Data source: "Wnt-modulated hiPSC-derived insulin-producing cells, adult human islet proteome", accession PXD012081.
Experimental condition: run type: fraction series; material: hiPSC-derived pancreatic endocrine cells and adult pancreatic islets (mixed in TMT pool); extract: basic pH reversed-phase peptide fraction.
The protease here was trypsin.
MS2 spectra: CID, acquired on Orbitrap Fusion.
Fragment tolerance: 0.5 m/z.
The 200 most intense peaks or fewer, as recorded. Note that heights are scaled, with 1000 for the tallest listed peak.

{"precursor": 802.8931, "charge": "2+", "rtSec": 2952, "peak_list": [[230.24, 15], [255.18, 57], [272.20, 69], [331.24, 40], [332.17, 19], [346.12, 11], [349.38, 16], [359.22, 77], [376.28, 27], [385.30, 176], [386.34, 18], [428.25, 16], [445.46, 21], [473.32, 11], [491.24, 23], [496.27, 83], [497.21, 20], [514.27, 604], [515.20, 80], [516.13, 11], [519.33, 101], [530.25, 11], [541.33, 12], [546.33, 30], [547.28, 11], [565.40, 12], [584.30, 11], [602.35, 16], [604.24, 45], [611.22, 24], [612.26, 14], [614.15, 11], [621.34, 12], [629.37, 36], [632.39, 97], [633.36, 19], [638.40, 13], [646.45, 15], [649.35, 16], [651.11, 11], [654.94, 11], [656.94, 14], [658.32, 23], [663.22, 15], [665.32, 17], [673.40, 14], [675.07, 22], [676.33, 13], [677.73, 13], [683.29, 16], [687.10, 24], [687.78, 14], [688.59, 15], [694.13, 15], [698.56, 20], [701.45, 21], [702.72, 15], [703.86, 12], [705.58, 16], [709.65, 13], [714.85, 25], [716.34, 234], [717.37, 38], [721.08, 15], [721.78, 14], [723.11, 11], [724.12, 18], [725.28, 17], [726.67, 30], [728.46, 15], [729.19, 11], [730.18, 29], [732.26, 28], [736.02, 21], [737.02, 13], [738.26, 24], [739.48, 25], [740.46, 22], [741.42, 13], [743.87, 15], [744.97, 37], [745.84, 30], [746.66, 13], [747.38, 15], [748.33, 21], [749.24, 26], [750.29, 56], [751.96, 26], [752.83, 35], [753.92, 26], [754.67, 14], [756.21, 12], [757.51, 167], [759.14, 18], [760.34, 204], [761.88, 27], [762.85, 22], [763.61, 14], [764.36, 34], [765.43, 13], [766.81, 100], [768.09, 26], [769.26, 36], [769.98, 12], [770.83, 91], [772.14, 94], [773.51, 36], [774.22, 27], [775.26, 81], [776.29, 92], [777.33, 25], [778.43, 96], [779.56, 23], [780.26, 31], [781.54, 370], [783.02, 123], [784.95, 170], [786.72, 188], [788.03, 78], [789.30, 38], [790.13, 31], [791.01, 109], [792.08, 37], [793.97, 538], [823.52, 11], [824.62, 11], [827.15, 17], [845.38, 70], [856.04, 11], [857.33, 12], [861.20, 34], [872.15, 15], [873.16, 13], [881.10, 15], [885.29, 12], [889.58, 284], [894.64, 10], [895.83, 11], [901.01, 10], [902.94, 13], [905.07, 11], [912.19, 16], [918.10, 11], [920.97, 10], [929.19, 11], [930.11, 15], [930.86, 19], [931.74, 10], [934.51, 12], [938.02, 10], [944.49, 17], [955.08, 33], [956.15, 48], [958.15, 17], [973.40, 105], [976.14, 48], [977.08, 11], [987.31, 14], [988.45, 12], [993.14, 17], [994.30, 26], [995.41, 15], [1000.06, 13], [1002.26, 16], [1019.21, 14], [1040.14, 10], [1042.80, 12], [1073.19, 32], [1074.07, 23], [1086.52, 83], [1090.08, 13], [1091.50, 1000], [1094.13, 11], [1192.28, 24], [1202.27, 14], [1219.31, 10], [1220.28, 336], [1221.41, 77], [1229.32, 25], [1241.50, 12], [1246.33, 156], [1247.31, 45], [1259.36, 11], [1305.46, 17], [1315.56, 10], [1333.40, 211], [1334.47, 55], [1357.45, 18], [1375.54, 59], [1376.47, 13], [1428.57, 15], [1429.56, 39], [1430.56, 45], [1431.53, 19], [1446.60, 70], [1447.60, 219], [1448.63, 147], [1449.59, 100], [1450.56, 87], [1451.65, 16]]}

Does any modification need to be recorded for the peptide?
Yes, the peptide is modified: a TMT 6/10/11-plex tag on the N-terminus and carbamidomethylation on C2.

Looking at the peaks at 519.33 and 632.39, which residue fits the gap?
Gap 113.06: leucine or isoleucine (L/I), residue mass 113.08.

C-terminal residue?
Arginine (R).

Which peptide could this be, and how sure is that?
[TMT6plex]-EC[Carbamidomethyl]LQESDEIPR
Est. probability: 99%

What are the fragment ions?
1091.50 b7
514.27 y4
793.97 precursor-H2O²⁺
1220.28 b8
889.58 b5
716.34 y6
1333.40 b9
760.34 b4
385.30 y3
1246.33 y10
973.40 y8
519.33 b2
632.39 b3
1086.52 y9
496.27 y4-H2O
515.20 y4 M+1
1221.41 b8 M+1
359.22 b1
845.38 y7
272.20 y2
255.18 y2-NH3
1334.47 b9 M+1
1247.31 y10 M+1
1430.56 b10
604.24 a3
331.24 a1
717.37 y6 M+1
629.37 y5
611.22 y5-H2O
491.24 a2
497.21 y4-H2O M+1
633.36 b3 M+1
1431.53 b10 M+1
386.34 y3 M+1

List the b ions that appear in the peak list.
b1, b2, b3, b4, b5, b7, b8, b9 and b10.